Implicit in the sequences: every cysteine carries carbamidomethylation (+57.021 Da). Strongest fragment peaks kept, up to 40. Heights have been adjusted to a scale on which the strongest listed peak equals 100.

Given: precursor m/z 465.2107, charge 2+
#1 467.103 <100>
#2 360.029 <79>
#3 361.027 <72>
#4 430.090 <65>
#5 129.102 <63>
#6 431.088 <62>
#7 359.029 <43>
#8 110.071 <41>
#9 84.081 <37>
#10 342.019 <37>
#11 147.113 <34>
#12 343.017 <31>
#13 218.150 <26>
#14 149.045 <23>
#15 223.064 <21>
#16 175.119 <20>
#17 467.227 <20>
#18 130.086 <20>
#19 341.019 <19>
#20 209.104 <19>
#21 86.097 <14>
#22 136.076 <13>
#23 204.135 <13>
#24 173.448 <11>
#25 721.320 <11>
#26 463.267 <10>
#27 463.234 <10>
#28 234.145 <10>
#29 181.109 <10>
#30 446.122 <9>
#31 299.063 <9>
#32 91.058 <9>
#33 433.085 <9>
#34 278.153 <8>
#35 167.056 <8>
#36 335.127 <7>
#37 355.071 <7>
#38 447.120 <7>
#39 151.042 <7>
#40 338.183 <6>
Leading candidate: HAAMGEDAK
Probability: 90%
Not ruled out: n/a
Chemical formula: C37H60N12O14S | Calculated monoisotopic mass: 928.4073 Da | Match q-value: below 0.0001 | Neutral mass: 928.407 Da
Identified fragments:
m/z 129.102: y1-H2O
m/z 110.071: immonium H
m/z 84.081: immonium K-NH3
m/z 147.113: y1
m/z 218.150: y2
m/z 130.086: y1-NH3
m/z 209.104: b2
m/z 721.320: y7
m/z 181.109: a2

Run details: The sample: organism: mouse cecal microbiota; treatment: 100% U-13C glucose labelling; medium: deoxygenated M9 medium with 0.3 g/L sodium thioglycolate; setting: anaerobic incubation. Protein cleavage by trypsin. Data were collected with HCD fragmentation on Orbitrap Fusion Lumos.